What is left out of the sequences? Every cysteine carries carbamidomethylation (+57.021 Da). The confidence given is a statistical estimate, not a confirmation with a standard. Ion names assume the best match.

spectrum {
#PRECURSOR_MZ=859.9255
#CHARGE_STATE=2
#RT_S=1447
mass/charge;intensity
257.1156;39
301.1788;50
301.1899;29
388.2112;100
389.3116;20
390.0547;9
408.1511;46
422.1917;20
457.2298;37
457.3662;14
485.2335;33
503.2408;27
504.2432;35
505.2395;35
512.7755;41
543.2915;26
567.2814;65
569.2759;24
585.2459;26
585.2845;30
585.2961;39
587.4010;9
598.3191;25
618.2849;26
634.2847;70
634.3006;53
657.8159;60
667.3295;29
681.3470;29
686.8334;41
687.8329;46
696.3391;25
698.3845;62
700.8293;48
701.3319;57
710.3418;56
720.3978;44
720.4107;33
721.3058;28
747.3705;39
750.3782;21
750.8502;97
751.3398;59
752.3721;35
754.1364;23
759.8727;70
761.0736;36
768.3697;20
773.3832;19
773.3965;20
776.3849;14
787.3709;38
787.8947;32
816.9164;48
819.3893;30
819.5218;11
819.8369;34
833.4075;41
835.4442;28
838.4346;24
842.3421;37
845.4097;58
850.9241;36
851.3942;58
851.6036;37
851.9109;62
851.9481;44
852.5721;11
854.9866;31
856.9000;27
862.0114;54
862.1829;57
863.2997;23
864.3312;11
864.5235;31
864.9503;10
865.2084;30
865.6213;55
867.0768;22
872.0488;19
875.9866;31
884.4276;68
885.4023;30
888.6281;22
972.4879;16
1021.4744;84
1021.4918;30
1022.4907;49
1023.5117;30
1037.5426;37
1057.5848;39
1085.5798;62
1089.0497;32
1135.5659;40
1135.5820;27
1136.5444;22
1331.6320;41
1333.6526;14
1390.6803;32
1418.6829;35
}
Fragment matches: 634.2847 is y6 | 759.8727 is y13^2+ | 884.4276 is y8 | 567.2814 is b5-H2O | 698.3845 is b6 | 1085.5798 is b9 | 657.8159 is b11-NH3^2+ | 701.3319 is b12-NH3^2+ | 700.8293 is b12-H2O^2+ | 686.8334 is y12-H2O^2+ | 1331.6320 is b11 | 585.2961 is b5 | 747.3705 is y7 | 1057.5848 is a9 | 850.9241 is prec-H2O^2+ | 1418.6829 is b12 | 485.2335 is y5-H2O | 1390.6803 is y12 | 1021.4918 is y9 | 301.1899 is y3 | 681.3470 is b6-NH3 | 835.4442 is b7 | 503.2408 is y5 | 543.2915 is b9^2+ | 972.4879 is b8
Best candidate: SLQQQIHHIMDSPGK
Confidence: 99%
Alternatives: none
Chemical formula: C73H119N23O23S
Monoisotopic mass: 1717.8570 Da
Precursor mass error: -11.9 ppm
Matched intensity: 29%
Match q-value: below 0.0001

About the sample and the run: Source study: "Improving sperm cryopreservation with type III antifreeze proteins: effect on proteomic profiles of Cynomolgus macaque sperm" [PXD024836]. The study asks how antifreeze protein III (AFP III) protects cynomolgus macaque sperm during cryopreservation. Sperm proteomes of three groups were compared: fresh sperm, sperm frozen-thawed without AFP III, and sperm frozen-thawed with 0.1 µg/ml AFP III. The sample: organism: Macaca fascicularis; material: sperm. Digestion protease: trypsin. The data come from timsTOF Pro.